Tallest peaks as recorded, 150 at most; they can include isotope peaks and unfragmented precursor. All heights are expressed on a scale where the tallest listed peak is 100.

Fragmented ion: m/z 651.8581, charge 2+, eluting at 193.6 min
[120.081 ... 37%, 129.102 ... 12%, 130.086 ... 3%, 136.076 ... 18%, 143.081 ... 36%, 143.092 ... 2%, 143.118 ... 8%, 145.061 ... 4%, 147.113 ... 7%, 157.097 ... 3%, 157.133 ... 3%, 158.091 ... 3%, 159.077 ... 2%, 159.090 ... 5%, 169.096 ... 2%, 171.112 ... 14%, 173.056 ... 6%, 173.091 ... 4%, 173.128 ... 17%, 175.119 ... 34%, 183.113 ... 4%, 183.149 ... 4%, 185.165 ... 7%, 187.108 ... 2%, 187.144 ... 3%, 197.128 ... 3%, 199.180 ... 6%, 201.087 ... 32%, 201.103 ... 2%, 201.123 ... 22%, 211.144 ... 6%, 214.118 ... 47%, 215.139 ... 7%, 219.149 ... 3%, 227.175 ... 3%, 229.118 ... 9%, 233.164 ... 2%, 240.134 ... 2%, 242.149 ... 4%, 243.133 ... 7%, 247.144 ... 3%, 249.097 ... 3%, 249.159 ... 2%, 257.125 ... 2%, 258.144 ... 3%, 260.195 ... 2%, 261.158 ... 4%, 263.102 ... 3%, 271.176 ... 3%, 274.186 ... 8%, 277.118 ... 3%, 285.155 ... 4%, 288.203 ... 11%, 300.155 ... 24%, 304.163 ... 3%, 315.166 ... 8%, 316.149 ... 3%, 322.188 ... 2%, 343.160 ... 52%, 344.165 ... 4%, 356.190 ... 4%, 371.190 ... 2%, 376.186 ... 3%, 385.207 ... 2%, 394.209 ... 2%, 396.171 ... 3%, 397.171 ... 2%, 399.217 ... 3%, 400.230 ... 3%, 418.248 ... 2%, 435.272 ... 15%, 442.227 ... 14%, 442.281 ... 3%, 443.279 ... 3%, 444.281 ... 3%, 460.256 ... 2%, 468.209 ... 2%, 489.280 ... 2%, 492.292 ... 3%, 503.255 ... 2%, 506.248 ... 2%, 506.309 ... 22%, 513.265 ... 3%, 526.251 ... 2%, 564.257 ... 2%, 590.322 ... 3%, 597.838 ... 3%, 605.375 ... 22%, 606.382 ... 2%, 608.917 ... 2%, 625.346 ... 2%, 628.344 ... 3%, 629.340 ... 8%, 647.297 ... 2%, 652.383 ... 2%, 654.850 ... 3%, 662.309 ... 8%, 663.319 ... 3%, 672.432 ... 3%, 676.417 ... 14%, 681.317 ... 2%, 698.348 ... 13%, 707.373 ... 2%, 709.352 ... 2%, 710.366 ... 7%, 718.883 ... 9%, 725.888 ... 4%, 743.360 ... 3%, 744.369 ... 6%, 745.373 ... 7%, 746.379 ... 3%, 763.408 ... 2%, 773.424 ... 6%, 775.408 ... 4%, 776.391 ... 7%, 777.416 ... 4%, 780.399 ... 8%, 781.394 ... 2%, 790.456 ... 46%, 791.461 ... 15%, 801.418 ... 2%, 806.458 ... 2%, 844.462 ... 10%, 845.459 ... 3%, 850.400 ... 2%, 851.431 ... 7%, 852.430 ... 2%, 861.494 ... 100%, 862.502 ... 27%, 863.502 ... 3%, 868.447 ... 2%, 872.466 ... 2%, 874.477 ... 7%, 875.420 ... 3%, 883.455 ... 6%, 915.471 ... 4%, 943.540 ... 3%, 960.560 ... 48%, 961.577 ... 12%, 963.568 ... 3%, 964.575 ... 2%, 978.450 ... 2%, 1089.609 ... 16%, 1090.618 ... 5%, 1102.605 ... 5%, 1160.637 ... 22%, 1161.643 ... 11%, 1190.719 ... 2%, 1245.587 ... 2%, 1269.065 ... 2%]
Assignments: 175.12 [y1+] | 288.20 [y2+] | 435.27 [y3+] | 506.31 [y4+] | 605.38 [y5+] | 676.42 [y6+] | 790.46 [y7+] | 861.49 [y8+] | 960.56 [y9+] | 1089.61 [y10+] | 1160.64 [y11+] | 143.08 [b1+] | 214.12 [b2+] | 343.16 [b3+] | 442.23 [b4+] | 513.27 [b5+] | 698.35 [b7+] | 868.45 [b9+] | 158.09 [y1-NH3+] | 271.18 [y2-NH3+] | 418.25 [y3-NH3+] | 489.28 [y4-NH3+] | 773.42 [y7-NH3+] | 844.46 [y8-NH3+] | 943.54 [y9-NH3+] | 681.32 [b7-NH3+] | 851.43 [b9-NH3+] | 315.17 [a3+] | 143.12 [internal VA-CO] | 171.11 [internal VA] | 173.09 [internal AE-CO] | 201.09 [internal AE] | 201.12 [internal EV-CO] | 229.12 [internal EV] | 233.16 [internal FI-CO] | 242.15 [internal AVA] | 257.13 [internal ANA] | 261.16 [internal FI] | 285.16 [internal VAN] | 300.16 [internal AEV] | 356.19 [internal VANA] | 371.19 [internal AEVA] | 120.08 [F immonium] | 344.17 [b3+ M+1] | 606.38 [y5+ M+1] | 791.46 [y7+ M+1] | 845.46 [y8-NH3+ M+1] | 852.43 [b9-NH3+ M+1] | 862.50 [y8+ M+1] | 863.50 [y8+ M+2] | 1090.62 [y10+ M+1] | 1161.64 [y11+ M+1]
Likeliest peptide: (+43.01)-VAEVANAVAFIR (99%)
Molecular formula: C58H95N17O17
Calculated mass: 1301.7092 Da
Precursor mass error: -5.8 ppm
Share of listed intensity explained: 67%
Bond coverage: 11 of 11
Protein: ATP-binding cassette sub-family B member 10, mitochondrial (ABCB10, Q9NRK6)
Protein positions: 606-617

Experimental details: Sample from Homo sapiens. Sample conditions: run type: fraction series; strain: HEK293; material: cells; dose: 250 µg peptide; fraction: 02. Enzymatic digestion was performed using trypsin. The spectra were recorded with HCD fragmentation.